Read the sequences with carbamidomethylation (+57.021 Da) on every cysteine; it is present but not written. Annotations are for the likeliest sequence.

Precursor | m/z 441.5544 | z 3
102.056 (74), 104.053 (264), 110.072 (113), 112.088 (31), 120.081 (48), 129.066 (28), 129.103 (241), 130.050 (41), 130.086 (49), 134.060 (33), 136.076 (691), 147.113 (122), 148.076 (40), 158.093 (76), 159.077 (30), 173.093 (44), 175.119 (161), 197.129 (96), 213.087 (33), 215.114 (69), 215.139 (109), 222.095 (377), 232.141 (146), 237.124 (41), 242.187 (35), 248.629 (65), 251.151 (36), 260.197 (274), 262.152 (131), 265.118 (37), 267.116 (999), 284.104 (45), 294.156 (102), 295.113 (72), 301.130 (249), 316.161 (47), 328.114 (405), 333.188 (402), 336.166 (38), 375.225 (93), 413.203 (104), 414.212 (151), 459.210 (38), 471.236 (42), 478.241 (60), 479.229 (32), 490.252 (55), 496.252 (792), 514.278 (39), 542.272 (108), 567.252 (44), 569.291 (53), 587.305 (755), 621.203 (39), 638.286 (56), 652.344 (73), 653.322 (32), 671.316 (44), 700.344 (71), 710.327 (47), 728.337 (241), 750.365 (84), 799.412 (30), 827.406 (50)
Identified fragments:
175.119 y1+
232.141 y2+
333.188 y3+
496.252 y4+
248.629 y4++
652.344 y6+
301.130 b2+
414.212 b3+
471.236 b4+
542.272 b5+
671.316 b6+
728.337 b7+
827.406 b8+
158.093 y1-NH3+
215.114 y2-NH3+
316.161 y3-NH3+
478.241 y4-H2O+
479.229 y4-NH3+
710.327 b7-H2O+
514.278 a5+
700.344 a7+
799.412 a8+
129.066 internal GA
159.077 internal TG
237.124 internal YT-CO
251.151 internal HL
265.118 internal YT
102.056 immonium E
110.072 immonium H
112.088 immonium R-NH3
136.076 immonium Y
Candidates, best first:
#1 YHLGAEGVYTGR - 99%
Mods: none | Formula: C59H87N17O18 | Calculated monoisotopic mass: 1321.6415 Da | Precursor mass error: -0.1 ppm | Intensity explained: 45% | Source protein: 2-oxoglutarate dehydrogenase, E1 component (SucA) (sucA, Q0RD67) | Protein positions: 641-652 | Neutral mass: 1321.641 Da | Stretches of unproven order: Y1-H2

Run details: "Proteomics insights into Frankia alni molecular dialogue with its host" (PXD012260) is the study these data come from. The sample derives from Frankia alni ACN14a. Sample conditions: strain: ACN14a. The sample was digested using trypsin. The mass spectrometer used for acquisition was Q Exactive.